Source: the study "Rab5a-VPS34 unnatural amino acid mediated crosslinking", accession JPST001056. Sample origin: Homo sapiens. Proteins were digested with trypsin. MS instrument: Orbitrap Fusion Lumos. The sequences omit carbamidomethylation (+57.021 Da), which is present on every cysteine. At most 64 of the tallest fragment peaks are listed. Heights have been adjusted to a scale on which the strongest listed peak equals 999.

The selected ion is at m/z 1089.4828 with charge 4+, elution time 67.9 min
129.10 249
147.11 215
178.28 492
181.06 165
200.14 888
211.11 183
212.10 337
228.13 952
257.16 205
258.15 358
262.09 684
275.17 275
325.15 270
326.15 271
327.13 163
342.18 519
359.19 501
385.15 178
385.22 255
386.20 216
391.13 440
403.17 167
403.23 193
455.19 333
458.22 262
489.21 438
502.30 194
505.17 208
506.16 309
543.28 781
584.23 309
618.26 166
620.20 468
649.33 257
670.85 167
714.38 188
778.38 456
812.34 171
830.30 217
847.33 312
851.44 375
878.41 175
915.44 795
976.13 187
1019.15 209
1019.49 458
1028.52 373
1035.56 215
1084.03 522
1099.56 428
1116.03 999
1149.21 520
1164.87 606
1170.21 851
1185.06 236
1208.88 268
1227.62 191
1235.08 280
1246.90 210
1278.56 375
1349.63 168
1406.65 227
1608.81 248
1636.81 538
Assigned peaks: 129.10: y(1)-H2O | 147.11: y(1) | 200.14: a(2) | 211.11: b(2)-NH3 | 212.10: int PN | 228.13: b(2) | 257.16: y(2)-H2O | 258.15: y(2)-NH3 | 262.09: int NM[Oxidation] | 275.17: y(2) | 325.15: b(3)-NH3 | 326.15: int PNN | 327.13: int NDP | 342.18: b(3) | 385.22: y(3)-H2O | 386.20: y(3)-NH3 | 391.13: int NM[Oxidation]E | 403.23: y(3) | 455.19: int PNNE | 458.22: y(7)²⁺ | 489.21: b(4) | 502.30: y(4) | 505.17: int NM[Oxidation]EN | 506.16: int M[Oxidation]END | 584.23: int PNNEE | 618.26: b(5) | 649.33: y(5) | 670.85: y(11)²⁺ | 714.38: y(6)-CH4SO | 778.38: y(6) | 830.30: b(7)-NH3 | 847.33: b(7) | 851.44: y(7)-CH4SO | 915.44: y(7) | 1028.52: y(8) | 1035.56: y(9)-CH4SO | 1084.03: y(19)-CH4SO²⁺ | 1099.56: y(9) | 1116.03: y(19)²⁺ | 1170.21: y(30)³⁺ | 1227.62: y(10) | 1235.08: y(21)²⁺ | 1406.65: y(24)²⁺
Sequence: NLNM[Oxidation]ENDPNNEEIDEVTHPNGNYDTELQALHEM[Oxidation]VQQK
Confidence: high, 99%
Elemental formula: C179H276N52O71S2; Calculated mass: 4353.9026 Da; Precursor error: -0.1 ppm; Matched intensity: 69%; Backbone bonds with an ion: 19 of 36; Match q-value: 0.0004; Source protein: Phosphoinositide 3-kinase regulatory subunit 4 (PIK3R4, Q99570); Location: 504-540; Organism: Homo sapiens; Stretches of unproven order: N1-L2, N6-D7, P8-I13, D14-V16, T17-H18, P19-E26